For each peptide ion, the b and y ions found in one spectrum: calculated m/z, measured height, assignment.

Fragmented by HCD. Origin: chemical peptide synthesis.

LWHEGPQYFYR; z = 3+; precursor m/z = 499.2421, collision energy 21
243.129 13% (y3^2+); 324.661 18% (y4^2+)
338.182 20% (y2); 360.677 5% (b6^2+)
424.706 39% (b7^2+); 437.216 22% (y6^2+)
485.251 91% (y3); 506.238 24% (b8^2+)
530.248 6% (y8^2+); 566.272 9% (b4)
598.778 15% (y9^2+); 623.294 13% (b5)
648.314 100% (y4); 691.817 42% (y10^2+)
720.346 7% (b6); 776.373 10% (y5)
848.405 16% (b7); 1011.468 7% (b8)

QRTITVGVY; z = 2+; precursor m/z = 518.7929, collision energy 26
182.081 70% (y1); 281.150 11% (y2)
338.171 6% (y3); 350.211 2% (b6^2+)
378.722 29% (b7^2+); 428.256 7% (b8^2+)
437.239 2% (y4); 499.299 4% (b4)
600.346 10% (b5); 699.415 27% (b6)
756.436 100% (b7); 855.505 79% (b8)

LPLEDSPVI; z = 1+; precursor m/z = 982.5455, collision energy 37
211.144 100% (b2); 231.170 8% (y2)
324.228 14% (b3); 328.223 20% (y3)
415.255 4% (y4); 453.271 13% (b4)
568.298 11% (b5); 655.330 7% (b6)
851.451 3% (b8); 869.461 2% (y8)

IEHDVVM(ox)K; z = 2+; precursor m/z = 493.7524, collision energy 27
147.113 8% (y1); 243.134 13% (b2)
294.148 4% (y2); 372.689 100% (y6^2+)
380.193 9% (b3); 393.217 5% (y3)
437.210 18% (y7^2+); 492.285 8% (y4)
495.220 6% (b4); 607.312 16% (y5)
693.357 6% (b6); 744.371 30% (y6)
840.392 3% (b7); 873.413 7% (y7)

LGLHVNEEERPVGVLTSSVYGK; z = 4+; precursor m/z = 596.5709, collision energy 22
147.113 1% (y1); 171.113 1% (b2)
317.687 1% (b6^2+); 382.208 3% (b7^2+)
421.256 1% (b4); 446.730 17% (b8^2+)
454.930 95% (y13^3+); 497.944 2% (y14^3+)
505.779 8% (y10^2+); 511.251 41% (b9^2+)
520.324 2% (b5); 540.958 1% (y15^3+)
553.298 1% (y5); 555.314 4% (y11^2+)
634.367 4% (b6); 637.828 2% (b11^2+)
655.009 1% (y18^3+); 681.891 100% (y13^2+)
687.362 1% (b12^2+); 746.412 11% (y14^2+)
757.397 3% (y21^3+); 763.410 5% (b7)
810.933 2% (y15^2+); 875.455 1% (y16^2+)
892.452 9% (b8); 1010.552 1% (y10)
1021.495 21% (b9)

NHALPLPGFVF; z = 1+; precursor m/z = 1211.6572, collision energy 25
252.109 11% (b2); 323.146 29% (b3)
436.230 51% (b4); 533.283 9% (b5)
566.297 60% (y5); 646.367 77% (b6)
679.381 3% (y6); 743.420 3% (b7)
776.434 100% (y7); 800.441 5% (b8)
889.518 29% (y8); 947.510 17% (b9)
960.555 5% (y9); 1046.578 33% (b10)
1097.614 9% (y10)

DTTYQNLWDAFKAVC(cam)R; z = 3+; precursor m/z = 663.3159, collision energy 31
175.119 13% (y1); 217.082 18% (b2)
317.179 4% (y5^2+); 318.130 7% (b3)
335.150 18% (y2); 426.231 13% (y7^2+)
434.218 15% (y3); 483.745 14% (y8^2+)
505.255 36% (y4); 576.785 47% (y9^2+)
633.327 45% (y10^2+); 690.348 100% (y11^2+)
754.377 88% (y12^2+); 780.419 20% (y6)
835.909 70% (y13^2+); 851.456 32% (y7)
886.433 54% (y14^2+); 966.483 46% (y8)
1152.562 32% (y9); 1265.646 5% (y10)

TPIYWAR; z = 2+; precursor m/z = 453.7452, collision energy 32
175.119 12% (y1); 199.108 14% (b2)
246.156 5% (y2); 298.153 1% (y4^2+)
312.192 5% (b3); 354.695 1% (y5^2+)
403.221 24% (y6^2+); 432.235 25% (y3)
475.255 1% (b4); 595.299 100% (y4)
708.383 56% (y5); 805.436 15% (y6)

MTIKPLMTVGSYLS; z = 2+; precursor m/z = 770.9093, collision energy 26
106.050 3% (y1); 219.134 97% (y2)
233.095 33% (b2); 346.180 16% (b3)
382.197 20% (y3); 458.753 21% (b8^2+)
469.229 5% (y4); 474.274 18% (b4)
526.251 17% (y5); 536.798 97% (b10^2+)
580.314 99% (b11^2+); 625.319 22% (y6)
654.865 10% (y12^2+); 661.846 40% (b12^2+)
684.411 27% (b6); 718.388 40% (b13^2+)
726.367 18% (y7); 815.452 56% (b7)
857.407 5% (y8); 916.499 52% (b8)
1015.568 77% (b9); 1067.544 24% (y10)
1072.589 38% (b10); 1159.621 98% (b11)
1195.639 15% (y11); 1308.723 6% (y12)
1322.685 100% (b12)

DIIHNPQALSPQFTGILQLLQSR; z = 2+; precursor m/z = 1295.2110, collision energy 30
175.119 3% (y1); 229.118 4% (b2)
262.151 6% (y2); 342.202 2% (b3)
390.210 8% (y3); 479.261 52% (b4)
503.294 8% (y4); 593.304 100% (b5)
616.378 7% (y5); 690.357 2% (b6)
731.378 1% (b13^2+); 744.436 6% (y6)
750.930 1% (y13^2+); 818.416 9% (b7)
857.520 7% (y7); 889.453 14% (b8)
970.604 1% (y8); 999.063 5% (y18^2+)
1002.537 19% (b9); 1027.626 6% (y9)
1056.084 2% (y19^2+); 1089.569 13% (b10)
1124.614 13% (y20^2+); 1128.674 6% (y10)
1181.156 3% (y21^2+); 1237.698 2% (y22^2+)
1275.742 4% (y11); 1314.680 2% (b12)
1403.801 1% (y12); 1461.749 2% (b13)
1500.853 34% (y13); 1562.796 1% (b14)
1587.885 25% (y14); 1700.969 7% (y15)
1732.902 1% (b16); 1772.006 5% (y16)
1845.986 1% (b17); 1900.065 1% (y17)
1997.118 20% (y18)